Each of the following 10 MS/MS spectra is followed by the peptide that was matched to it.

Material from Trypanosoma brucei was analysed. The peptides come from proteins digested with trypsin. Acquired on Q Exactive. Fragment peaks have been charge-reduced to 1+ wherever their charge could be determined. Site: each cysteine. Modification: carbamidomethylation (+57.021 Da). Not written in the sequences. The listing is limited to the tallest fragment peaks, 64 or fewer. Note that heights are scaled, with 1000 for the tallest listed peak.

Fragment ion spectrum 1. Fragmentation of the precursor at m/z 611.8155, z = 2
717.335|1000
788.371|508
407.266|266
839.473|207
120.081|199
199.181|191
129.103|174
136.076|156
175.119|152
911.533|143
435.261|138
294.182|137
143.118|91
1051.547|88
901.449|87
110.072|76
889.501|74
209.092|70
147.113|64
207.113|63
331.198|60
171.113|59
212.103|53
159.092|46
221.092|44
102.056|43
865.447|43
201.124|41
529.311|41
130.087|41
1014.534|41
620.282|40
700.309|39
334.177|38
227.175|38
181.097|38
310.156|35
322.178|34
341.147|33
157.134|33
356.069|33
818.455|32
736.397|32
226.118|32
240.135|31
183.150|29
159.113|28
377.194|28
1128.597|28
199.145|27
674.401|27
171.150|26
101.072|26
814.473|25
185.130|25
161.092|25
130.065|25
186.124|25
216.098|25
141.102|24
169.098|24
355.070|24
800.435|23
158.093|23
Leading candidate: [Gln->pyro-Glu]-QPIIAPNEMAR
ID confidence: very strong
Precursor mass error: -0.9 ppm; Protein: methionine--tRNA ligase (Tb10.70.6470, Q38C91); Observed mass: 1221.616 Da
Identified fragments: 101.072 is Imm-Q, 102.056 is Imm-E, 141.102 is AP-28 internal, 157.134 is IA-28 internal, 158.093 is y1-17, 169.098 is AP internal, 175.119 is y1, 181.097 is a2, 185.130 is IA internal, 199.181 is II-28 internal, 209.092 is b2, 212.103 is PN internal, 227.175 is II internal, 294.182 is a3, 322.178 is b3, 341.147 is PNE internal, 377.194 is y3, 407.266 is a4, 435.261 is b4, 620.282 is y5, 700.309 is y6-17, 717.335 is y6, 788.371 is y7, 901.449 is y8, 1014.534 is y9

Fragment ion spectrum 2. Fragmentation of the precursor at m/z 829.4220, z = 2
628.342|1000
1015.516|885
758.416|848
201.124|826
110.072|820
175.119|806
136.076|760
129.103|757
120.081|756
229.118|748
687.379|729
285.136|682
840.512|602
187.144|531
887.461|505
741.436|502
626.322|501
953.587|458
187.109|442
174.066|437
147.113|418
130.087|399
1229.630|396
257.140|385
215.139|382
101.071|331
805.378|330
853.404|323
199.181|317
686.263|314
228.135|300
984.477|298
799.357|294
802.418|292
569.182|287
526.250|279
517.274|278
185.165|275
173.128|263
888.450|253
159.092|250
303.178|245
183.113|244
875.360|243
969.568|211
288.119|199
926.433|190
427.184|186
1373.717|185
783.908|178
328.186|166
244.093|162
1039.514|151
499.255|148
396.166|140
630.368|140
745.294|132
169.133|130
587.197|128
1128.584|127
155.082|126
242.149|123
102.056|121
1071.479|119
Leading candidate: HFEMCLGPVIDVLK
ID confidence: strong
Precursor mass error: -4.4 ppm; Protein: Protein kinase A regulatory subunit (Tb11.02.2210, Q385V6); Observed mass: 1656.829 Da
Identified fragments: 102.056 is Imm-E, 110.072 is Imm-H, 120.081 is Imm-F, 129.103 is y1-18, 130.087 is y1-17, 147.113 is y1, 257.140 is a2, 285.136 is b2, 328.186 is VID internal, 396.166 is b3-18, 840.512 is y8, 875.360 is b7, 953.587 is y9, 1071.479 is b9, 1373.717 is y12

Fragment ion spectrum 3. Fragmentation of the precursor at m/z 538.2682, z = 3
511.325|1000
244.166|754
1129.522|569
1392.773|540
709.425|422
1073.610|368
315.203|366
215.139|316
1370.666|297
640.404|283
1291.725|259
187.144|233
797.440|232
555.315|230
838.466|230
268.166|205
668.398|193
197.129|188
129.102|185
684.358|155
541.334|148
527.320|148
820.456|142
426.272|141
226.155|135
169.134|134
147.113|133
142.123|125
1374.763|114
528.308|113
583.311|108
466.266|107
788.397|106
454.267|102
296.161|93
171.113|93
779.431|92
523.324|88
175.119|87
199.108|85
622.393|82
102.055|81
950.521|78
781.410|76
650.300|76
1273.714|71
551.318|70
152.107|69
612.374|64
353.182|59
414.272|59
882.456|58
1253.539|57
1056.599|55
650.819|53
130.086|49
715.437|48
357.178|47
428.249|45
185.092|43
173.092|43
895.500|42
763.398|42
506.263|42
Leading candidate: EIAGLPEDEAEQRR
ID confidence: strong
Precursor mass error: -1.5 ppm; Protein: MIF4G domain-containing protein (Tb08.29H22.940, Q57VY5); Observed mass: 1611.783 Da
Identified fragments: 102.055 is a1, 175.119 is y1, 215.139 is a2, 296.161 is b3-18, 353.182 is b4-18, 466.266 is b5-18, 788.397 is y6, 1129.522 is y9, 1370.666 is y12

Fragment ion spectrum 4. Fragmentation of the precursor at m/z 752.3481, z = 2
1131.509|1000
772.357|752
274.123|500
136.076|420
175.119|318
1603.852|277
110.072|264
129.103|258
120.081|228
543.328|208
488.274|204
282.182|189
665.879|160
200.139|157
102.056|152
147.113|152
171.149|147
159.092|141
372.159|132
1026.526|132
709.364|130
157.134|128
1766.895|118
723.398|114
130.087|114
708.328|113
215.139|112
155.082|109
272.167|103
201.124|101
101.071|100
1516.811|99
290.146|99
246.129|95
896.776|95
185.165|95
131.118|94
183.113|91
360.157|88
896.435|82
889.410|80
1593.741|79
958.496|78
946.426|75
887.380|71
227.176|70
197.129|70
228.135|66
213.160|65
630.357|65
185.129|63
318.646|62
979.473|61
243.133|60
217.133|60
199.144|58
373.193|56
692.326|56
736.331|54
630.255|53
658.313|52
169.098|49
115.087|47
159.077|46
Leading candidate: LCVPFDPNAEEGR
ID confidence: strong
Precursor mass error: -0.5 ppm; Protein: T-complex protein 1 subunit eta (Tb09.211.2570, Q38DP9); Observed mass: 1502.682 Da
Identified fragments: 102.056 is Imm-E, 120.081 is Imm-F, 175.119 is y1, 246.129 is a2, 274.123 is b2, 360.157 is PFD internal, 373.193 is b3, 772.357 is y7, 887.380 is y8, 1131.509 is y10

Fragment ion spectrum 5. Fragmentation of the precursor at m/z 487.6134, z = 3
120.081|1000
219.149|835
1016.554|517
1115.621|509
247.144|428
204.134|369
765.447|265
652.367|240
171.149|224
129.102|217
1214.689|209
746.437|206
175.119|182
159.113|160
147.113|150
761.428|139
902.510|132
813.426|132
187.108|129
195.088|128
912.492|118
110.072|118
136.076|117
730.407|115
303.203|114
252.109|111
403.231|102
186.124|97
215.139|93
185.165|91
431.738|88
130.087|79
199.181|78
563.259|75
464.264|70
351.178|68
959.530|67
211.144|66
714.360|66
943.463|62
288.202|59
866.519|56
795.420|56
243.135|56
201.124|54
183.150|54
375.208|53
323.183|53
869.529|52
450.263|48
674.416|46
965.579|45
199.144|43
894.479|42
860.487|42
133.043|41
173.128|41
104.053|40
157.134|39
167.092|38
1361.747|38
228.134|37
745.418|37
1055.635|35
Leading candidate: VFVVGGHITTFVGK
ID confidence: very strong
Precursor mass error: -0.2 ppm; Protein: propanoyl-CoA C-acyltransferase (Tb08.26A17.500, Q57XD5); Observed mass: 1459.818 Da
Identified fragments: 110.072 is Imm-H, 120.081 is Imm-F, 129.102 is y1-18, 130.087 is y1-17, 147.113 is y1, 167.092 is GH-28 internal, 171.149 is VV-28 internal, 186.124 is y2-18, 187.108 is y2-17, 195.088 is GH internal, 199.144 is VV internal, 204.134 is y2, 215.139 is IT internal, 219.149 is a2, 247.144 is b2, 252.109 is GGH internal, 303.203 is y3, 351.178 is VGGH internal, 652.367 is y6, 765.447 is y7, 902.510 is y8, 959.530 is y9, 1016.554 is y10, 1115.621 is y11, 1214.689 is y12, 1361.747 is y13

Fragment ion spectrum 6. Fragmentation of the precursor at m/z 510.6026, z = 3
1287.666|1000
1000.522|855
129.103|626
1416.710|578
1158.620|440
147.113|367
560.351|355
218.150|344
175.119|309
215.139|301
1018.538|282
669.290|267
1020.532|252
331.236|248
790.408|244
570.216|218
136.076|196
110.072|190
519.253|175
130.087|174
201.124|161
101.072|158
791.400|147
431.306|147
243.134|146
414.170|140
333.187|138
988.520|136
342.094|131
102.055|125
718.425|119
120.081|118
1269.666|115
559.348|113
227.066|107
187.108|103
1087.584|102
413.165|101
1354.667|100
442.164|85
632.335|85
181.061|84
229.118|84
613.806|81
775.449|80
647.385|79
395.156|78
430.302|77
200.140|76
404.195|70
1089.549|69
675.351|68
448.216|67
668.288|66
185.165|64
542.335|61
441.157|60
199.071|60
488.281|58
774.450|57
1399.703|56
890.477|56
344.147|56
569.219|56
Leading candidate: LEEAVTQRDEALR
ID confidence: very strong
Precursor mass error: +0.9 ppm; Protein: Flagellar attachment zone protein 1 conserved domain-containing protein (Tb10.70.7320, Q38CF6); Observed mass: 1528.786 Da
Identified fragments: 101.072 is Imm-Q, 102.055 is Imm-E, 175.119 is y1, 215.139 is a2, 243.134 is b2, 488.281 is y4, 988.520 is y8, 1087.584 is y9, 1158.620 is y10, 1269.666 is y11-18, 1287.666 is y11, 1416.710 is y12

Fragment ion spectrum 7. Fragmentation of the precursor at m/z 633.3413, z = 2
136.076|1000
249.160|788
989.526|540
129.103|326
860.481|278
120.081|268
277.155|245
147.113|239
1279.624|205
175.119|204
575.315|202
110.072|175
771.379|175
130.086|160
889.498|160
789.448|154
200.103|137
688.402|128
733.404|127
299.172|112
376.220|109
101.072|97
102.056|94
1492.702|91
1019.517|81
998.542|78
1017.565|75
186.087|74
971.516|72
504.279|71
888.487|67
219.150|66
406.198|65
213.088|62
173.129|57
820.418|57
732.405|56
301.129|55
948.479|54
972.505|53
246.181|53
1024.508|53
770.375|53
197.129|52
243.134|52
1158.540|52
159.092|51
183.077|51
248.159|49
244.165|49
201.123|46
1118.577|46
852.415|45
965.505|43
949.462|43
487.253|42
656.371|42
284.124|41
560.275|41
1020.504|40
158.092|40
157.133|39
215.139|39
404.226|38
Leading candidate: YIEATLAQGATK
ID confidence: very strong
Precursor mass error: +1.4 ppm; Protein: Mitochondrial DNA polymerase beta-PAK (Tb05.26K5.490, Q57ZV5); Observed mass: 1264.668 Da
Identified fragments: 101.072 is Imm-Q, 102.056 is Imm-E, 129.103 is y1-18, 130.086 is y1-17, 136.076 is Imm-Y, 147.113 is y1, 158.092 is QG-28 internal, 186.087 is QG internal, 197.129 is TL-18 internal, 200.103 is AQ internal, 215.139 is TL internal, 243.134 is IE internal, 248.159 is y2, 249.160 is a2, 277.155 is b2, 376.220 is y4, 406.198 is b3, 487.253 is y5-17, 504.279 is y5, 560.275 is b5-18, 575.315 is y6, 688.402 is y7, 789.448 is y8, 860.481 is y9, 971.516 is y10-18, 972.505 is y10-17, 989.526 is y10

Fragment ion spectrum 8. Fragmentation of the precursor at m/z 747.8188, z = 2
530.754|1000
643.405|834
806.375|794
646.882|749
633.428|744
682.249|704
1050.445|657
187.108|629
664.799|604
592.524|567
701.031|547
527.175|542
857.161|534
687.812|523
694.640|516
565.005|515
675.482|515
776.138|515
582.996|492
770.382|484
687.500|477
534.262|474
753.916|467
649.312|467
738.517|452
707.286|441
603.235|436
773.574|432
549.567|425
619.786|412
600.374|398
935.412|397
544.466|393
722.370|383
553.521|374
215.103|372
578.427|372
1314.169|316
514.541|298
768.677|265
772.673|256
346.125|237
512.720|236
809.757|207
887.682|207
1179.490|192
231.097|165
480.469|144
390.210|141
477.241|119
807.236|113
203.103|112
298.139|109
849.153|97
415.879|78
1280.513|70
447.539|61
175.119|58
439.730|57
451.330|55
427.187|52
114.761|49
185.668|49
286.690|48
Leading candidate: DVTEDEGSQGSTNR
ID confidence: very strong
Precursor mass error: +0.0 ppm; Protein: Uncharacterized protein (Tb03.27F10.970, Q57WU7); Observed mass: 1493.623 Da
Identified fragments: 175.119 is y1, 187.108 is a2, 215.103 is b2, 298.139 is b3-18, 390.210 is y3, 477.241 is y4, 534.262 is y5, 806.375 is y8, 935.412 is y9, 1050.445 is y10, 1179.490 is y11

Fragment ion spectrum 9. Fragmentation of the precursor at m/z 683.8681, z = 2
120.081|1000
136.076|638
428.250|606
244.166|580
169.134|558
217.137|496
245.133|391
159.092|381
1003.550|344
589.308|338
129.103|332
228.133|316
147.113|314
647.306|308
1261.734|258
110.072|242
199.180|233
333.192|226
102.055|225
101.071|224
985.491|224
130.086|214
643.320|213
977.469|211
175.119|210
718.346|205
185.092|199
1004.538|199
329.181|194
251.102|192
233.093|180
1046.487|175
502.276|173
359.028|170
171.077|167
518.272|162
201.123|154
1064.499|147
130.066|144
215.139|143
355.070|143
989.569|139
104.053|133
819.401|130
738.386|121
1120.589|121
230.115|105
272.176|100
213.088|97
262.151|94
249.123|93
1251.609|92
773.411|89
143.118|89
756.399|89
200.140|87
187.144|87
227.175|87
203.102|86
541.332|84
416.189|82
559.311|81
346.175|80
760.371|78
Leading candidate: YSLPSFISDIPK
ID confidence: strong
Precursor mass error: +2.7 ppm; Protein: AB hydrolase-1 domain-containing protein (Tb04.5E12.1160, Q57ZY8); Observed mass: 1365.722 Da
Identified fragments: 120.081 is Imm-F, 129.103 is y1-18, 130.086 is y1-17, 136.076 is Imm-Y, 147.113 is y1, 233.093 is b2-18, 244.166 is y2, 251.102 is b2, 346.175 is b3-18, 502.276 is y9^2+, 559.311 is y5, 647.306 is PSFISD internal, 1003.550 is y9

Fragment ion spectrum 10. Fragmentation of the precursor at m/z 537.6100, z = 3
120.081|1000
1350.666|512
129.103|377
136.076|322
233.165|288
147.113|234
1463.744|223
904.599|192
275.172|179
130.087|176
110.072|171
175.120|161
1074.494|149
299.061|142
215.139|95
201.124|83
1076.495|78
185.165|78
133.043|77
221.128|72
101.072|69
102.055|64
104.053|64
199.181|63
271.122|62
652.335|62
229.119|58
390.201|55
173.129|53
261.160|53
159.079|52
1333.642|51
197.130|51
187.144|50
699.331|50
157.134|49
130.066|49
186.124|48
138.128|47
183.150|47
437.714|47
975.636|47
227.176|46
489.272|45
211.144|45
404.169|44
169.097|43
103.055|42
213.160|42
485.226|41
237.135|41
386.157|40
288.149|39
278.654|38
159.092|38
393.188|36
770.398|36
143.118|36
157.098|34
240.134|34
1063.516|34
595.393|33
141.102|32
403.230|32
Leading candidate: FLMRPWQYVDGAK
ID confidence: very strong
Precursor mass error: +0.4 ppm; Protein: Cilia- and flagella-associated protein 206 (Tb10.6k15.1760, Q38A96); Observed mass: 1609.808 Da
Identified fragments: 101.072 is Imm-Q, 104.053 is Imm-M, 120.081 is Imm-F, 129.103 is y1-18, 130.087 is y1-17, 136.076 is Imm-Y, 147.113 is y1, 159.092 is Imm-W, 201.124 is y2-17, 233.165 is a2, 261.160 is b2, 275.172 is y3, 288.149 is MR internal, 390.201 is y4, 489.272 is y5, 652.335 is y6, 1063.516 is y9, 1333.642 is y11-17, 1350.666 is y11, 1463.744 is y12